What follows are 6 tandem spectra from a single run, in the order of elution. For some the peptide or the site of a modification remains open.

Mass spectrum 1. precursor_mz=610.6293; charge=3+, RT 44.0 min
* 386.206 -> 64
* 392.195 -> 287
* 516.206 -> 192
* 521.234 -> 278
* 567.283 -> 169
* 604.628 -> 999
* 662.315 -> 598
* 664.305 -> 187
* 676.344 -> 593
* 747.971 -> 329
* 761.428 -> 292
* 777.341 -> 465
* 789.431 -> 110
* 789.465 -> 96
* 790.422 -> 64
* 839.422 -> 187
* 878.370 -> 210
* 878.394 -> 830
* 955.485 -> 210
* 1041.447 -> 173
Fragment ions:
* 521.234 = y_9^2
* 604.628 = p-H2O^3
* 662.315 = y_6
* 676.344 = b_6
* 777.341 = y_7
* 789.431 = b_7
* 878.394 = y_8
* 1041.447 = y_9
Rank 1: LRDYAGLYTDGVDESR
Confidence: 90%

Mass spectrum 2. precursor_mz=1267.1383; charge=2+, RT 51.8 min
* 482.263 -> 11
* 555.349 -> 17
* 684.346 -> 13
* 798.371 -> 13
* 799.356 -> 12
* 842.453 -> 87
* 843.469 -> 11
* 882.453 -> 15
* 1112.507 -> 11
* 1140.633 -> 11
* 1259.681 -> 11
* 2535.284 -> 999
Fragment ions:
* 555.349 = b_5
* 798.371 = y_7
* 842.453 = b_8
* 1112.507 = y_10
Rank 1: VKDIVTADPSLPNASVQN[Deamidated]GTQYSK
Confidence: 45%
Other contenders: VKDIVTADPSLPNASVQNGTQ[Deamidated]YSK, probability 5%

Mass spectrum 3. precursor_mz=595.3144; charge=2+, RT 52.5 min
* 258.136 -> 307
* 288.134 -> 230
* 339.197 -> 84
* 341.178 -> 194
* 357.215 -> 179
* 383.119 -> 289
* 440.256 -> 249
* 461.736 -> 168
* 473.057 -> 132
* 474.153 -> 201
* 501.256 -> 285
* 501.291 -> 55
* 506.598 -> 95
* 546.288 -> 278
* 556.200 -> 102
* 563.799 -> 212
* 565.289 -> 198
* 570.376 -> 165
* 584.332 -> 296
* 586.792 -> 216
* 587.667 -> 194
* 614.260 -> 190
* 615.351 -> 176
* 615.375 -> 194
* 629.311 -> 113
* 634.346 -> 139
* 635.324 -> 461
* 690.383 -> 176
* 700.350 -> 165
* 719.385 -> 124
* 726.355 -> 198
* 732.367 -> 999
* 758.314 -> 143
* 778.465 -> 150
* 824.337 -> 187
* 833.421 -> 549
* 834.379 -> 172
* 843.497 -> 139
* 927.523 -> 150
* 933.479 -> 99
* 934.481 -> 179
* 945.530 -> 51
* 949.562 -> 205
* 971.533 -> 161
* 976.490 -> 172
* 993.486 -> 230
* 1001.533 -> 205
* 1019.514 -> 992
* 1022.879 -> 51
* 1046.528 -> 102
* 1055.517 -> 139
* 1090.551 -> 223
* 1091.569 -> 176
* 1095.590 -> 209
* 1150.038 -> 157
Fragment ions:
* 357.215 = b_4
* 501.256 = y_8-H2O^2
* 546.288 = y_4
* 732.367 = y_5
* 833.421 = y_6
* 1019.514 = y_8
* 1090.551 = y_9
Rank 1: VASVTWEQ[Deamidated]IR
Confidence: 95%

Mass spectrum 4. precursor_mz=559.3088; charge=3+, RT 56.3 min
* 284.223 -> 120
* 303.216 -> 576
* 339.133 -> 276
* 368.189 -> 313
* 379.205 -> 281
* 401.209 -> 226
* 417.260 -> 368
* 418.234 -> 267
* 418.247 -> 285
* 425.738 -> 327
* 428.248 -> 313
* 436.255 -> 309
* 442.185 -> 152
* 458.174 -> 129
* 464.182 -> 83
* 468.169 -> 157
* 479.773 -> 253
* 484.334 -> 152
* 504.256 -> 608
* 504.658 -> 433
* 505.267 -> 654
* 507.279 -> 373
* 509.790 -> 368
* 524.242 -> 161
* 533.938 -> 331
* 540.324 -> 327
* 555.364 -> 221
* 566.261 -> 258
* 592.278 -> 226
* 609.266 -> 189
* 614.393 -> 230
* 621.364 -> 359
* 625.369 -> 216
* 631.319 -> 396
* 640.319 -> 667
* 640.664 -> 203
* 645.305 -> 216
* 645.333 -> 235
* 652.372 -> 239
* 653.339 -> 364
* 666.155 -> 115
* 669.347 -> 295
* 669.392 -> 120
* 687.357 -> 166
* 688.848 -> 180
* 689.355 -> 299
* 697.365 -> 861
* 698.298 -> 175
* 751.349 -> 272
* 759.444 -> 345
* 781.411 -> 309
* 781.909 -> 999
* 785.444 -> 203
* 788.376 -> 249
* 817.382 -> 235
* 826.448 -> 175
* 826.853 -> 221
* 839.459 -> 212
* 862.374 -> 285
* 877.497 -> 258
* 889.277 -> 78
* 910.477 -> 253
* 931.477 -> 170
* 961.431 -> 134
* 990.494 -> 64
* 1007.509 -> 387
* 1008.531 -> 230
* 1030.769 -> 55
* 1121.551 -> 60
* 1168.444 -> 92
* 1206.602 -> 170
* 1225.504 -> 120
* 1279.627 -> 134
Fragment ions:
* 303.216 = y_2
* 401.209 = y_3-NH3
* 418.247 = y_3
* 504.256 = y_8^2
* 505.267 = y_4
* 631.319 = y_11-H2O^2
* 640.319 = y_11^2
* 652.372 = b_7-NH3
* 669.392 = b_7
* 781.411 = y_6
* 781.909 = y_14^2
* 910.477 = y_7
* 990.494 = y_8-NH3
* 1007.509 = y_8
* 1121.551 = y_9
* 1279.627 = y_11
Rank 1: IGLLASNPELYSN[Deamidated]KR
Confidence: 98%

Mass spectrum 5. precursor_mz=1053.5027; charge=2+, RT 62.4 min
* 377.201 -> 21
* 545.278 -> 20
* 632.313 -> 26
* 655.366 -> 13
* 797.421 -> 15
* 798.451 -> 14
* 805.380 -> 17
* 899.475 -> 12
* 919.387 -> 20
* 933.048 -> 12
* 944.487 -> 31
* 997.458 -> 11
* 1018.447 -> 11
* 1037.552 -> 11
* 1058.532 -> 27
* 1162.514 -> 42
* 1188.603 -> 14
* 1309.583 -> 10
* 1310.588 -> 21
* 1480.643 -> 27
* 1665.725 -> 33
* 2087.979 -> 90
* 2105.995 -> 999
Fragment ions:
* 377.201 = y_3
* 545.278 = y_5
* 632.313 = y_6
* 797.421 = b_8
* 919.387 = y_9
* 944.487 = b_9
* 1018.447 = y_10
* 1162.514 = y_12
* 1309.583 = y_13
* 1480.643 = y_15
* 1665.725 = y_17
* 2105.995 = p
Rank 1: LLVDGQGNFGSVDGDSPAAMR
Confidence: 90%

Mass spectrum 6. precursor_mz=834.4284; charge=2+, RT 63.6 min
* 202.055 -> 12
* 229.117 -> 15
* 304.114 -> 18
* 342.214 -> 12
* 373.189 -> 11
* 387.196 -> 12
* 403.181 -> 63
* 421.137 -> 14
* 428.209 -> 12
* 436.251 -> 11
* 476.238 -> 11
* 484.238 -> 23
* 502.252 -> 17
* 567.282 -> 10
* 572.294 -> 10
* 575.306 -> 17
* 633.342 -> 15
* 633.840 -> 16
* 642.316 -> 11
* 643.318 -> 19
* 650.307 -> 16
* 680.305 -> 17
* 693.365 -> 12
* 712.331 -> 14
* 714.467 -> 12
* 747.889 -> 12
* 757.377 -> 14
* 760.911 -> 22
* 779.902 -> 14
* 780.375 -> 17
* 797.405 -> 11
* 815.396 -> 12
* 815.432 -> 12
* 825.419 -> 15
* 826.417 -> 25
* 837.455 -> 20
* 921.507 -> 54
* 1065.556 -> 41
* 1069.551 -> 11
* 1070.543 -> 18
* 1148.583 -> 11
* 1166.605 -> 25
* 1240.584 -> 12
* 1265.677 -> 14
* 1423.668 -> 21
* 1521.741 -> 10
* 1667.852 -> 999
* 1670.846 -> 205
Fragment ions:
* 304.114 = b_3
* 403.181 = b_4
* 484.238 = b_5-H2O
* 502.252 = b_5
* 633.342 = y_12^2
* 633.840 = y_12^2 iso1
* 642.316 = b_7-H2O
* 825.419 = p-H2O^2
* 921.507 = y_8
* 1065.556 = y_10
* 1148.583 = y_11-H2O
* 1166.605 = y_11
* 1265.677 = y_12
* 1521.741 = b_15
* 1667.852 = p
Rank 1: SSEVVTGSPDKSTFVK
Confidence: 90%

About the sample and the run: Taxon: Flavobacterium johnsoniae. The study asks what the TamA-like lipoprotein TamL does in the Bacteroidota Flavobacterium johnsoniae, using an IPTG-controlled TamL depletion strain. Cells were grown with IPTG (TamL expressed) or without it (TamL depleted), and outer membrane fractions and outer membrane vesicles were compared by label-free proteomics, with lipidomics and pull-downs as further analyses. Conditions of this sample: medium: CYE medium. The digesting enzyme was trypsin. Acquired on timsTOF Pro.